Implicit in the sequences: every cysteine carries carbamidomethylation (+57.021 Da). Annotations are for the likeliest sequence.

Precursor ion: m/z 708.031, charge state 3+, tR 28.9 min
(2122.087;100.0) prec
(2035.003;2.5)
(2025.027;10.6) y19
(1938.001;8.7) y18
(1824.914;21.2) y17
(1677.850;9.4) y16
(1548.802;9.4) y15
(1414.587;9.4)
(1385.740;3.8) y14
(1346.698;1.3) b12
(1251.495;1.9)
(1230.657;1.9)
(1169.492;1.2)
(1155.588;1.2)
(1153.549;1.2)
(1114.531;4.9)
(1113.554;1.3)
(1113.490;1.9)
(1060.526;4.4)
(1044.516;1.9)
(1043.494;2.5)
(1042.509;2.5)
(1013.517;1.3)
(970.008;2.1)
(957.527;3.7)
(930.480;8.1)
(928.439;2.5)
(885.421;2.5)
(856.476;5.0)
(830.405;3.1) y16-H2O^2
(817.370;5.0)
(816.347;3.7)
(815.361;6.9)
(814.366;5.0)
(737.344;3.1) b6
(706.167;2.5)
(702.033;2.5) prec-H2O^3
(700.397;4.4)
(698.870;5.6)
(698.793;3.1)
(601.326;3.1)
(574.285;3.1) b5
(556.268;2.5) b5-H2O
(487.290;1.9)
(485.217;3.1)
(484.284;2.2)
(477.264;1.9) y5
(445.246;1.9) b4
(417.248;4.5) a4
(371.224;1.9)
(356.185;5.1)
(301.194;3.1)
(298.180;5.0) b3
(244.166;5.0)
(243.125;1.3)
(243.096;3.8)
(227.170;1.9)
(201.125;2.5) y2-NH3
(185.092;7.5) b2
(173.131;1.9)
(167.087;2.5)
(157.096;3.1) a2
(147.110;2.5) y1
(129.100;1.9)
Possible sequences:
#1 PSLFEYPRPTSAPTTTSAAK (confidence 90%)
Modifications: none
Chemical formula: C95H148N24O31
Cleavages seen: 9 of 19
Order taken from the database: P7-A12, P13-T15, T16-A19

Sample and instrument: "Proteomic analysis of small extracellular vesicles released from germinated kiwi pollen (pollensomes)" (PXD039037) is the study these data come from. The material is from Actinidia chinensis. EVs pelleted by ultracentrifugation (100000 g) from germination medium, lysed in RIPA, S-trap trypsin digestion, RP-HPLC (C18 microflow) on TripleTOF 6600+, data-dependent acquisition (Top 30). The sample: material: extracellular vesicles from pollen; treatment: germinated pollen; medium: germination medium (10% sucrose, boric acid, calcium nitrate). Protease for the digest: trypsin. The measurements were made on TripleTOF 6600.